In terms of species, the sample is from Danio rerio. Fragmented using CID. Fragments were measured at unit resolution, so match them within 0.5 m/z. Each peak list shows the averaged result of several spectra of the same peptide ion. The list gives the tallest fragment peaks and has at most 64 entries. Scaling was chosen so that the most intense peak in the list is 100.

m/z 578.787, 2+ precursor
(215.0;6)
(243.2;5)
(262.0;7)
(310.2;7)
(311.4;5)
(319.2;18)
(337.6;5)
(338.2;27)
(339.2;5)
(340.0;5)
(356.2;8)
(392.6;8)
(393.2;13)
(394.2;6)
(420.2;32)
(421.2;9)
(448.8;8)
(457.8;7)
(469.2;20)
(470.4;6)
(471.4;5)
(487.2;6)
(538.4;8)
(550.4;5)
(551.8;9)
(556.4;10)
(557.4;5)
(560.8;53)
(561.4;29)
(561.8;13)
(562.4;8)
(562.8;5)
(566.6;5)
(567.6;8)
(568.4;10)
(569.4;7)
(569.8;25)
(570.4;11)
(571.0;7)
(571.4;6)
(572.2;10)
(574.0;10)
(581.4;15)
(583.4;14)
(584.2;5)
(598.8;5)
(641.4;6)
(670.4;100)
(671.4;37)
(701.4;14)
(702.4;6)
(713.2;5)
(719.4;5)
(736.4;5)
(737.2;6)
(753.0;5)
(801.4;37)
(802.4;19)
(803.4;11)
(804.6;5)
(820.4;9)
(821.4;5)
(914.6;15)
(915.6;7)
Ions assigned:
mz,ion
319.2,y3 +GSR
420.2,y4 +T
583.4,y5 +Y
670.4,y6 +S
801.4,y7 +M
914.6,y8 +L
243.2,b2 +EL
356.2,b3 +L
487.2,b4 +M
338.2,b3-18
469.2,b4-18
556.4,b5-18
719.4,b6-18
820.4,b7-18
569.8,p-18^2+
421.2,y4 isotope
470.4,b4-18 isotope
557.4,b5-18 isotope
671.4,y6 isotope
802.4,y7 isotope
821.4,b7-18 isotope
915.6,y8 isotope
Matches:
* ELLMSYTGSR (99%)
Mods: none
Molecular formula: C49H81N13O17S
Calculated mass: 1155.5594 Da
Share of listed intensity explained: 53%
Residues whose order the peaks leave open: E1-L2, G8-R10